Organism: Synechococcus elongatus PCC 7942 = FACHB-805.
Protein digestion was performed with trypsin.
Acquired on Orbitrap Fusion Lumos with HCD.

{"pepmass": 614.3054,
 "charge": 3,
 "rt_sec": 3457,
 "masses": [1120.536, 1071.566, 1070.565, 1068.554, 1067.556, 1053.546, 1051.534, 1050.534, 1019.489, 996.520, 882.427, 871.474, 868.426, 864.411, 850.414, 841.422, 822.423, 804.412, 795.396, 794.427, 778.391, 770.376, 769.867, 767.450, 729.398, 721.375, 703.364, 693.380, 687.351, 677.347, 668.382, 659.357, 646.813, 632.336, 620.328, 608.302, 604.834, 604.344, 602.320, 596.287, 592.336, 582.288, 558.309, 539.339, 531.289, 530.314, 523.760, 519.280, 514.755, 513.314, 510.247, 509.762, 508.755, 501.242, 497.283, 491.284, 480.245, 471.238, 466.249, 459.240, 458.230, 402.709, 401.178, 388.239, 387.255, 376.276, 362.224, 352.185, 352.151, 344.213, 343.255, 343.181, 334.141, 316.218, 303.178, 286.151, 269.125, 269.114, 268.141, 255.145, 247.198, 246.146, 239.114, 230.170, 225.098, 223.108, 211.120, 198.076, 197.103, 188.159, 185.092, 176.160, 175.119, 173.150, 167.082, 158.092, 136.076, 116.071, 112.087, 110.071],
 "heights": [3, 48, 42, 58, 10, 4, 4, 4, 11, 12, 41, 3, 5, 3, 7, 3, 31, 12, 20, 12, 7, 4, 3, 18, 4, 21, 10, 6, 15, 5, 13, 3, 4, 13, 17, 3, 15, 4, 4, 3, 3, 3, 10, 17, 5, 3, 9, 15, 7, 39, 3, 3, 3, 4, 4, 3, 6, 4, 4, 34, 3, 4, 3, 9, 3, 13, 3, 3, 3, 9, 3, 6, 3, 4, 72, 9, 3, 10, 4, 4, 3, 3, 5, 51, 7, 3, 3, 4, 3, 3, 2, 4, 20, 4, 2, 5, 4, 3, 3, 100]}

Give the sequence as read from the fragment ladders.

Precursor (3+) at m/z 614.3054: neutral mass 1839.894 Da.

Starting from water plus a proton (19.018), the y series reads from the C-terminus:
y1 175.119: +156.101 = R
y2 303.178: +128.059 = Q
y4 531.289: +228.111 = possibly D + L/I, or E + V, or M + P (order not shown)
y5 632.336: +101.047 = T
y6 795.396: +163.060 = Y
y7 882.427: +87.031 = S
y8 1019.489: +137.062 = H
y9 1120.536: +101.047 = T
MH+ minus the last y ion: 720.37 = an open gap

Take a proton (1.007) as the start and read the b series from the N-terminus:
b2 388.239: +387.232 = possibly A + S, or G + T, after taking off the terminal +229.16 (order not shown)
b3 519.280: +131.041 = M
b4 620.328: +101.048 = T
b5 721.375: +101.047 = T
b6 822.423: +101.048 = T

These singly charged ions give only part of the sequence: <387.232>MTTTHSYT<228.111>QR.

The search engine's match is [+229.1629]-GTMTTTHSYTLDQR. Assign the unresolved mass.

387.232: [+229.1629]-GT, 387.232 by calculation
228.111: LD, 228.111 by calculation
The whole peptide comes to 1839.899 Da, against 1839.894 measured.

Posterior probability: 0.99
Fragment assignments: 175.119 -> y1, 303.178 -> y2, 531.289 -> y4, 632.336 -> y5, 795.396 -> y6, 882.427 -> y7, 1019.489 -> y8, 510.247 -> y8++, 1120.536 -> y9, 388.239 -> b2, 519.280 -> b3, 620.328 -> b4, 721.375 -> b5, 822.423 -> b6, 480.245 -> b7++, 523.760 -> b8++, 769.867 -> b12++, 158.092 -> y1-NH3, 286.151 -> y2-NH3, 401.178 -> y3-NH3, 501.242 -> y8-H2O++, 602.320 -> b4-H2O, 703.364 -> b5-H2O, 804.412 -> b6-H2O, 471.238 -> b7-H2O++, 514.755 -> b8-H2O++, 596.287 -> b9-H2O++, 646.813 -> b10-H2O++, 491.284 -> a3, 592.336 -> a4, 693.380 -> a5, 794.427 -> a6, 608.302 -> parent-H2O+++, 197.103 -> HS-CO internal, 211.120 -> TH-CO internal, 225.098 -> HS internal, 239.114 -> TH internal, 334.141 -> TMT internal, 352.151 -> SYT internal, 458.230 -> TLDQ internal, 110.071 -> imm. H, 112.087 -> imm. R-NH3, 136.076 -> imm. Y, 230.170 -> tag ion, 770.376 -> b12++ isotope